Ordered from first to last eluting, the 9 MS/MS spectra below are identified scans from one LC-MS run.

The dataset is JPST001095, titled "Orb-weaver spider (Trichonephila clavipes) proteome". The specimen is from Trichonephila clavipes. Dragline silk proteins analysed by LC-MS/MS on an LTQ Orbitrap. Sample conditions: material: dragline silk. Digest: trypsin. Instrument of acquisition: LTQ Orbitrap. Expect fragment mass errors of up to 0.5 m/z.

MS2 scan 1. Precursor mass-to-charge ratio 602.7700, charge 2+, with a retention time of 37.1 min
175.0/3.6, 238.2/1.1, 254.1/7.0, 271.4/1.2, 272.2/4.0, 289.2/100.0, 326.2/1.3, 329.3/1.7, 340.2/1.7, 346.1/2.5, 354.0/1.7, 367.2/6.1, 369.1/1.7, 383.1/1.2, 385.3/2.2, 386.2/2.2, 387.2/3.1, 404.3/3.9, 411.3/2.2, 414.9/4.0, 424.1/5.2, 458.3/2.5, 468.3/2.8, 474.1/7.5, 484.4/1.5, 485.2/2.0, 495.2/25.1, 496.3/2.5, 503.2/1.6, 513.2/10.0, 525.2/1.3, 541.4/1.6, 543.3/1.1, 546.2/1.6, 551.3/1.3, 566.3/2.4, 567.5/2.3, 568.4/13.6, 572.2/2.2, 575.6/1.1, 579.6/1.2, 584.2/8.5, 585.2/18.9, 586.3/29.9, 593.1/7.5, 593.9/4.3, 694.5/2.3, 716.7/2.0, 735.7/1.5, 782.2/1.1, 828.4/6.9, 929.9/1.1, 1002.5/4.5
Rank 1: SDSSPPDDEKK (0.90)
Fragment assignments:
m/z 474.1: b5
m/z 828.4: y7
m/z 1002.5: y9
m/z 414.9: y7²⁺
m/z 272.2: b3-H2O
m/z 404.3: y3
m/z 175.0: a2
m/z 387.2: y3-NH3
m/z 458.3: y8²⁺

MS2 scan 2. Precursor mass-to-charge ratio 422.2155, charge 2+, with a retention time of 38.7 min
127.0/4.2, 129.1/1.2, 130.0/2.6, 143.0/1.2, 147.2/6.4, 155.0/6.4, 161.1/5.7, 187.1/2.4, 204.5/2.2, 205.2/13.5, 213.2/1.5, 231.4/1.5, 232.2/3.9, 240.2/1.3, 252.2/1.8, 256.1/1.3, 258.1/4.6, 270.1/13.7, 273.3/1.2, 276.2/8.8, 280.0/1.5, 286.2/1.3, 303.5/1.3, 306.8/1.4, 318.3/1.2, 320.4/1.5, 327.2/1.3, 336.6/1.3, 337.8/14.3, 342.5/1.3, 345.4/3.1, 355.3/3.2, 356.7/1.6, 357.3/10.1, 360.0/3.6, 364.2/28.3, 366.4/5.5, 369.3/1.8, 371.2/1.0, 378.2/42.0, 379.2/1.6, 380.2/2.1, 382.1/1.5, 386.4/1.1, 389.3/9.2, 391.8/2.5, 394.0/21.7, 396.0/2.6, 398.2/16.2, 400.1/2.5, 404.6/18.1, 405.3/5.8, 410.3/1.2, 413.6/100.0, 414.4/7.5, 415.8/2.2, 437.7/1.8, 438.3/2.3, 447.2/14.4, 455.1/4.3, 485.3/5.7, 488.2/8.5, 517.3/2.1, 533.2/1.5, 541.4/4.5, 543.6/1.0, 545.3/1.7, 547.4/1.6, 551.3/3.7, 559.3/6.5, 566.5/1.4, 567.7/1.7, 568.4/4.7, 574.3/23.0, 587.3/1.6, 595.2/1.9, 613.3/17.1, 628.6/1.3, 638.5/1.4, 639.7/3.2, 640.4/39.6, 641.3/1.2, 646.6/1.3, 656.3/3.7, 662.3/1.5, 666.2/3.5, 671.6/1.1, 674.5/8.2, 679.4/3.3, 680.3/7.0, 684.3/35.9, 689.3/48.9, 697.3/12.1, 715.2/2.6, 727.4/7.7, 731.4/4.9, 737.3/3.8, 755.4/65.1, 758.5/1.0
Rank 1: GPDGQIEK (0.99)
Fragment assignments:
m/z 413.6: prec-H2O²⁺
m/z 689.3: y6
m/z 574.3: y5
m/z 394.0: y7²⁺
m/z 270.1: b3
m/z 697.3: b7
m/z 389.3: y3
m/z 276.2: y2
m/z 680.3: b7-NH3
m/z 147.2: y1
m/z 568.4: b6
m/z 258.1: y2-H2O
m/z 455.1: b5
m/z 127.0: a2
m/z 551.3: b6-NH3
m/z 517.3: y4

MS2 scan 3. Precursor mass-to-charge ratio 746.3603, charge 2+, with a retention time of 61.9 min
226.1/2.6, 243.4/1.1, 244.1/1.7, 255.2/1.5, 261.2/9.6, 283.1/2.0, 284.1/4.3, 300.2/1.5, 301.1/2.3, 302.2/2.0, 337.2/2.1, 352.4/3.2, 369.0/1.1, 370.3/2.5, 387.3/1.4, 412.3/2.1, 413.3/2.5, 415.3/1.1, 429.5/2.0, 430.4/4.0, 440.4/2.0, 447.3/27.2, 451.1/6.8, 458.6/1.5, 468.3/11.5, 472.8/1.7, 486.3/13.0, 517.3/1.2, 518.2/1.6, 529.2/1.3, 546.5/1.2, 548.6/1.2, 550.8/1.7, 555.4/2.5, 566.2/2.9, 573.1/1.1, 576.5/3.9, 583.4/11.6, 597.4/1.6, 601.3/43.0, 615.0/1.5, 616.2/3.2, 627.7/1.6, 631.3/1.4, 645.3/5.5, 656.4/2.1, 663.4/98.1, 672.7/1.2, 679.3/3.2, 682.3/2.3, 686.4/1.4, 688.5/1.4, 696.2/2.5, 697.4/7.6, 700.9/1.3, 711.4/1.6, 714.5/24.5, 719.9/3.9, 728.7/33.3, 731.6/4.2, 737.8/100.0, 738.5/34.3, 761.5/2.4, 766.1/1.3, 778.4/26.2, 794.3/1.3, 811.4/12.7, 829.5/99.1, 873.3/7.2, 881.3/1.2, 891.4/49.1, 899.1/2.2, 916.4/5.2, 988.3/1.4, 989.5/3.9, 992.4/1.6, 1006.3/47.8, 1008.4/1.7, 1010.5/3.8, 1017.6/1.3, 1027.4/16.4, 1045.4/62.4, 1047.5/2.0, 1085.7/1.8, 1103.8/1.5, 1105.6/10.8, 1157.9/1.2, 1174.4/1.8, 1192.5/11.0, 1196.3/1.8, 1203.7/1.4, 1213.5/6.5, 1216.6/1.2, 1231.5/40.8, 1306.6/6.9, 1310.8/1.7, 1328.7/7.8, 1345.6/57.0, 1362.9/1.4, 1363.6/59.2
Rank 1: KGNSVDIDSEWNK (0.99)
Fragment assignments:
m/z 737.8: prec-H2O²⁺
m/z 829.5: b8
m/z 663.4: y5
m/z 1045.4: b10
m/z 1363.6: y12
m/z 1345.6: b12
m/z 891.4: y7
m/z 1006.3: y8
m/z 601.3: b6
m/z 1231.5: b11
m/z 447.3: y3
m/z 778.4: y6
m/z 714.5: b7
m/z 1027.4: b10-H2O
m/z 486.3: b5
m/z 811.4: b8-H2O
m/z 583.4: b6-H2O
m/z 468.3: b5-H2O
m/z 1192.5: y10
m/z 1105.6: y9
m/z 261.2: y2
m/z 1328.7: b12-NH3
m/z 697.4: b7-NH3
m/z 1306.6: y11
m/z 1213.5: b11-H2O
m/z 645.3: y5-H2O
m/z 916.4: b9
m/z 989.5: y8-NH3
m/z 370.3: b4-NH3
m/z 682.3: y12²⁺

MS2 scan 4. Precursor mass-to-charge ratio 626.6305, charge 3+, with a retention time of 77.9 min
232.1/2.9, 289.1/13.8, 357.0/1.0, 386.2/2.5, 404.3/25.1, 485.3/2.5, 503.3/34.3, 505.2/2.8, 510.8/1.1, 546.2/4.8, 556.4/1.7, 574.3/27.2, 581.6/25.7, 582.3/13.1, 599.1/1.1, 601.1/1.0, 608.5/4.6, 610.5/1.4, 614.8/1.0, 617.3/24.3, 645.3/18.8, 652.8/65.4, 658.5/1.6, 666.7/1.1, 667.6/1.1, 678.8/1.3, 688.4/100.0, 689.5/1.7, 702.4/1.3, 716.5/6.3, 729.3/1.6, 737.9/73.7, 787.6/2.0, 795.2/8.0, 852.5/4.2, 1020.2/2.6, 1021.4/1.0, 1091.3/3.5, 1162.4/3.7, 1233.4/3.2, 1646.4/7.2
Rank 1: GGYGGLGRGSDAAAAAAADGGR (0.90)
Fragment assignments:
m/z 688.4: y8
m/z 737.9: b18²⁺
m/z 404.3: y4
m/z 617.3: y7
m/z 289.1: y3
m/z 795.2: b19²⁺
m/z 546.2: y6
m/z 852.5: b21²⁺
m/z 232.1: y2
m/z 505.2: b6
m/z 386.2: y4-H2O
m/z 689.5: y8 M+1

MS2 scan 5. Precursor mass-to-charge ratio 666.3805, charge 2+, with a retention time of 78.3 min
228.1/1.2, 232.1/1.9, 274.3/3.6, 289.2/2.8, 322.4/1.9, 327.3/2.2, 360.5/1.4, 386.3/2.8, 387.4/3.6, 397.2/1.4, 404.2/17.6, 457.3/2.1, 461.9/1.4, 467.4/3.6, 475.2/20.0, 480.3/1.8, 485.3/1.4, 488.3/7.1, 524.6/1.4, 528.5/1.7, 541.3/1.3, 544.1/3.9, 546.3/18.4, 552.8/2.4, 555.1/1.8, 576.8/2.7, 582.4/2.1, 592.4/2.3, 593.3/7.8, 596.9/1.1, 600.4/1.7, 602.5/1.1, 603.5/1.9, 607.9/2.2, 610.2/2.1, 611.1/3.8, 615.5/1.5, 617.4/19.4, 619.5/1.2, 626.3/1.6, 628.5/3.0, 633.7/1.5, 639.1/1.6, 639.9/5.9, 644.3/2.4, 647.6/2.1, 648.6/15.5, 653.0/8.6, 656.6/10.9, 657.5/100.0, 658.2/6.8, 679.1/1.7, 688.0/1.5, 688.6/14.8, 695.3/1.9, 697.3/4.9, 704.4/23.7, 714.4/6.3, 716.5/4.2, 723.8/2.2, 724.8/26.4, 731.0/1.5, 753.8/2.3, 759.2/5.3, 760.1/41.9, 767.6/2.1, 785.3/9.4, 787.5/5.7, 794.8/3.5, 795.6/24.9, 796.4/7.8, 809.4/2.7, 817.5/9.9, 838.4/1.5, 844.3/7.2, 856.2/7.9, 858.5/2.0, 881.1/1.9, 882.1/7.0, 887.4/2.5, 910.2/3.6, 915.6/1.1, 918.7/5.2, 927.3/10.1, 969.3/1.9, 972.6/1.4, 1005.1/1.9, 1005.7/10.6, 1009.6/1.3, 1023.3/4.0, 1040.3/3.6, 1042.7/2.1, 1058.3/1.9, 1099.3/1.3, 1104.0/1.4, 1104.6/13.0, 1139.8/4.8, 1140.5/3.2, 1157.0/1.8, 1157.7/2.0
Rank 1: QVVSTLSETLVR (0.99)
Fragment assignments:
m/z 657.5: prec-H2O²⁺
m/z 704.4: y6
m/z 617.4: y5
m/z 1104.6: y10
m/z 1005.7: y9
m/z 817.5: y7
m/z 488.3: y4
m/z 918.7: y8
m/z 697.3: b7-H2O
m/z 274.3: y2
m/z 628.5: b6
m/z 386.3: a4
m/z 552.8: y10²⁺
m/z 327.3: b3
m/z 1157.7: b11

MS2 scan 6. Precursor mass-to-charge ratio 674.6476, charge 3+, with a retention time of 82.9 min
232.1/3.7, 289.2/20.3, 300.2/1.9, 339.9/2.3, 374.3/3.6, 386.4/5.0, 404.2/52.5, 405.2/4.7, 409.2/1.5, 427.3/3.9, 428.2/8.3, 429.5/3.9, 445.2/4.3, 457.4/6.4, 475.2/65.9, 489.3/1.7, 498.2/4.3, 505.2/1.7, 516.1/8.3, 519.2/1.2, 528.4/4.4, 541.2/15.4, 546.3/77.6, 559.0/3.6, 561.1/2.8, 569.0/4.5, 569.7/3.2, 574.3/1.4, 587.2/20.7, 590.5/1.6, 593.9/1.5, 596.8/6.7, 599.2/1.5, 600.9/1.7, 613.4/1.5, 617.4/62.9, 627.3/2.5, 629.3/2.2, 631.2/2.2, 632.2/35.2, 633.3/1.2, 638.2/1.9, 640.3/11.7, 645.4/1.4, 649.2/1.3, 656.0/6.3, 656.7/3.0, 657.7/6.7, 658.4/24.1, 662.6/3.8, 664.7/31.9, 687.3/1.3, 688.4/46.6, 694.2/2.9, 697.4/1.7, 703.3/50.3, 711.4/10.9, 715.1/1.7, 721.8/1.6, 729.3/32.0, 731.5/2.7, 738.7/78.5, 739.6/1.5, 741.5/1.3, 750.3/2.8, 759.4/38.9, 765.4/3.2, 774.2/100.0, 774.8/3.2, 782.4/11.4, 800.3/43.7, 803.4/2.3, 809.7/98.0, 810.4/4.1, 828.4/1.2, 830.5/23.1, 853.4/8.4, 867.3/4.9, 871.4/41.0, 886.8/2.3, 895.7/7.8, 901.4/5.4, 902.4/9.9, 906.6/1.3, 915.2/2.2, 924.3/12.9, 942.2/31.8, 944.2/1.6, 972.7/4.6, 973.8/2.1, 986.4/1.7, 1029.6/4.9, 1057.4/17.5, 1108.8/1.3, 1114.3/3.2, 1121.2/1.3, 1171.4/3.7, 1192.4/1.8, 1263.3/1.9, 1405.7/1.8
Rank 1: GGYGGLGRGGDSSAAAAAAADGGR (0.90)
Fragment assignments:
m/z 774.2: b19²⁺
m/z 809.7: b20²⁺
m/z 738.7: b18²⁺
m/z 546.3: y6
m/z 475.2: y5
m/z 617.4: y7
m/z 404.2: y4
m/z 703.3: b17²⁺
m/z 688.4: y8
m/z 759.4: y9
m/z 632.2: b15²⁺
m/z 830.5: y10
m/z 289.2: y3
m/z 1057.4: y13-H2O
m/z 924.3: b23²⁺
m/z 596.8: b14²⁺
m/z 901.4: y11
m/z 867.3: b21²⁺
m/z 405.2: y4 M+1
m/z 528.4: y6-H2O
m/z 232.1: y2
m/z 765.4: b19-H2O²⁺
m/z 750.3: y18-H2O²⁺

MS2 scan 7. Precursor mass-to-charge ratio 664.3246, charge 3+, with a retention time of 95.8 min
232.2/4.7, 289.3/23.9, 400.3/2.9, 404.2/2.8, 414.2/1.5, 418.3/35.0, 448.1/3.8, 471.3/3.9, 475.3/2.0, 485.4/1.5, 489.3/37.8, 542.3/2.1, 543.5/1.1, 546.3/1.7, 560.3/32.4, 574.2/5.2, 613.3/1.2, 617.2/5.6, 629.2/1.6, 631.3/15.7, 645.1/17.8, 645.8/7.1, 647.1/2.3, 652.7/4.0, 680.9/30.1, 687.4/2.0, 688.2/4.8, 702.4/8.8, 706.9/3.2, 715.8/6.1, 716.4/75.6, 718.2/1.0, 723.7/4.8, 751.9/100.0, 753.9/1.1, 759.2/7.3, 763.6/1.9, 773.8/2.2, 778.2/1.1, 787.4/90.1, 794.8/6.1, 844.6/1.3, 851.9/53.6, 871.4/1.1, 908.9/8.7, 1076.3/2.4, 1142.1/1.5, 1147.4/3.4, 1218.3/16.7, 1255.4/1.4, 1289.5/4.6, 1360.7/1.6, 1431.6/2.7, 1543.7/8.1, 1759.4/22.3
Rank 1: GGLYGGLGGGSDAAVAAAAADGGR (0.90)
Fragment assignments:
m/z 851.9: b21²⁺
m/z 289.3: y3
m/z 908.9: b23²⁺
m/z 1543.7: y19
m/z 759.2: y9
m/z 794.8: b20²⁺
m/z 617.2: y7
m/z 723.7: b18²⁺
m/z 688.2: y8
m/z 232.2: y2
m/z 652.7: b16²⁺
m/z 448.1: b5
m/z 404.2: y4

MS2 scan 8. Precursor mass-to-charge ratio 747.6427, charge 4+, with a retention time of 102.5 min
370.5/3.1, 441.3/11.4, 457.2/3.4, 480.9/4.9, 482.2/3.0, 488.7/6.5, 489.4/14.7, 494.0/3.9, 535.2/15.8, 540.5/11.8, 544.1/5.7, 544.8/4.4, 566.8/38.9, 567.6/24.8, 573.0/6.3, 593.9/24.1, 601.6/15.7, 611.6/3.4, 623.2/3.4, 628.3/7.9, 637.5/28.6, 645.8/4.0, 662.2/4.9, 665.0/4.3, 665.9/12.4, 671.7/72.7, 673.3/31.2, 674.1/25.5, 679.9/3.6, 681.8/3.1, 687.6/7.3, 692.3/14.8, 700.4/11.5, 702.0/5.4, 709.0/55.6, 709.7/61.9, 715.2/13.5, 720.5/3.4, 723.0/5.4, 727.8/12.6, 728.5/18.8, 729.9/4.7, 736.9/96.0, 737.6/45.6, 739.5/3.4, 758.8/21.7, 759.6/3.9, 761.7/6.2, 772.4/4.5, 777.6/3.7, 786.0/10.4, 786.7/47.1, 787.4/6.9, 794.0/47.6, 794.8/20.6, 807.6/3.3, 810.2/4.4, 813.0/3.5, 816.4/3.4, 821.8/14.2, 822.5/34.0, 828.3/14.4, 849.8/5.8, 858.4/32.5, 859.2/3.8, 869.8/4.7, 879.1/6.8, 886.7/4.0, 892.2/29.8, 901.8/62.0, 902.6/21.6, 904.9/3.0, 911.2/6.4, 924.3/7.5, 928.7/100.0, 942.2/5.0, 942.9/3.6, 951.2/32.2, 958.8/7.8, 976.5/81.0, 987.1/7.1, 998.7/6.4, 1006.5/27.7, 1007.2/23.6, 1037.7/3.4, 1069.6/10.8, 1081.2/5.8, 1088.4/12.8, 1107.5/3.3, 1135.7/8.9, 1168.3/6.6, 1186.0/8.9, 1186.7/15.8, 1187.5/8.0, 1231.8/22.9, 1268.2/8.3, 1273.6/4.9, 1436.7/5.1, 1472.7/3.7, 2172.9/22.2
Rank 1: ISGGPSSEITSAVSQAVANVRPGSSPAVYAK (0.99)
Fragment assignments:
m/z 928.7: b20²⁺
m/z 736.9: b16²⁺
m/z 976.5: y10
m/z 901.8: y18²⁺
m/z 709.0: y14²⁺
m/z 794.0: y16²⁺
m/z 786.7: b17²⁺
m/z 566.8: y11²⁺
m/z 822.5: y8
m/z 858.4: y17²⁺
m/z 951.2: y19²⁺
m/z 673.3: y13²⁺
m/z 892.2: y27³⁺
m/z 637.5: b14²⁺
m/z 1006.5: b21²⁺
m/z 593.9: b13²⁺
m/z 1231.8: y12
m/z 758.8: y15²⁺ or y23³⁺
m/z 1186.7: b13
m/z 601.6: y18³⁺
m/z 692.3: b15-H2O²⁺
m/z 828.3: b9
m/z 821.8: b18²⁺
m/z 727.8: b16-H2O²⁺
m/z 1069.6: b12-H2O
m/z 1187.5: b13 M+1
m/z 879.1: b19²⁺
m/z 942.2: y19-H2O²⁺
m/z 1273.6: b14
m/z 1472.7: b16
m/z 777.6: b17-H2O²⁺
m/z 813.0: b18-H2O²⁺

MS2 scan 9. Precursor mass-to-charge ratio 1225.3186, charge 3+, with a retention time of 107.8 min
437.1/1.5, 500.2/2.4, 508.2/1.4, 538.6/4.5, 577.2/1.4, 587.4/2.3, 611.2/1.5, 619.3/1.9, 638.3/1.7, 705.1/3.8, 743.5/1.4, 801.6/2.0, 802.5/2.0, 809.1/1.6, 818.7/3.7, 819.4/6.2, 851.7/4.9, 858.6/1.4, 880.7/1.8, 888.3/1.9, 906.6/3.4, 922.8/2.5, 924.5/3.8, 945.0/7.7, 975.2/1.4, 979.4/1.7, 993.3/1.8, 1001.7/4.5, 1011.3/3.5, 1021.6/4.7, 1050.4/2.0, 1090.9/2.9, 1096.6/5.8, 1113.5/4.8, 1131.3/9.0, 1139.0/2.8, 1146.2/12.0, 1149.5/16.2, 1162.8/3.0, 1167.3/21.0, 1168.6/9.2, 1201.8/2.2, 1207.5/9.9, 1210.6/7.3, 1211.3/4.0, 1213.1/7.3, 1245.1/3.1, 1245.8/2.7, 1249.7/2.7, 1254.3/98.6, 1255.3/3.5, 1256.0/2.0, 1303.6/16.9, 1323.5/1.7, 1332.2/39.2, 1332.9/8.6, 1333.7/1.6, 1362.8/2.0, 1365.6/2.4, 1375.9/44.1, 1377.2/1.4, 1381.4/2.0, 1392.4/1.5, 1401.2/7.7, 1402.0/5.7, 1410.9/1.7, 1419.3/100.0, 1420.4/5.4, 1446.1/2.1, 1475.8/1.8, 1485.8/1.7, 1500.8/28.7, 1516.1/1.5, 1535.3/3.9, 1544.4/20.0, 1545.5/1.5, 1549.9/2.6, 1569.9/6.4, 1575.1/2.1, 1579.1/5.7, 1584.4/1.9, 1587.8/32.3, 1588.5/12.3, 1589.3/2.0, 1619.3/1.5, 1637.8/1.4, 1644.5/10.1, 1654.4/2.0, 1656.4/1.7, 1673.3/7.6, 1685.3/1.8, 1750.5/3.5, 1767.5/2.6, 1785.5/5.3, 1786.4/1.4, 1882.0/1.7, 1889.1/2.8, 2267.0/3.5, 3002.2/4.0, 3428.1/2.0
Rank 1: GISEISSYSSGVSEC[Carbamidomethyl]EISVQVLLDIVASLLHILR (0.99)
Fragment assignments:
m/z 1419.3: y26²⁺
m/z 1254.3: y22²⁺
m/z 1375.9: y25²⁺
m/z 1332.2: y24²⁺
m/z 1587.8: y29²⁺
m/z 1500.8: y27²⁺
m/z 1167.3: b12
m/z 1544.4: y28²⁺
m/z 1303.6: y23²⁺
m/z 1149.5: b12-H2O
m/z 1146.2: y20²⁺
m/z 1644.5: y30²⁺
m/z 945.0: y17²⁺
m/z 1210.6: y21²⁺
m/z 1213.1: b23²⁺
m/z 819.4: b8-H2O
m/z 1096.6: y30³⁺
m/z 851.7: y7
m/z 1021.6: y9
m/z 538.6: y4
m/z 1001.7: y18²⁺
m/z 1535.3: y28-H2O²⁺
m/z 924.5: b9
m/z 1750.5: b33²⁺
m/z 1011.3: b10
m/z 906.6: b9-H2O
m/z 1245.1: y22-H2O²⁺
m/z 1889.1: y17
m/z 1249.7: y11
m/z 922.8: y8
m/z 1365.6: b14-H2O
m/z 500.2: b5
m/z 587.4: b6
m/z 1201.8: y21-H2O²⁺
m/z 1575.1: y14
m/z 1362.8: y12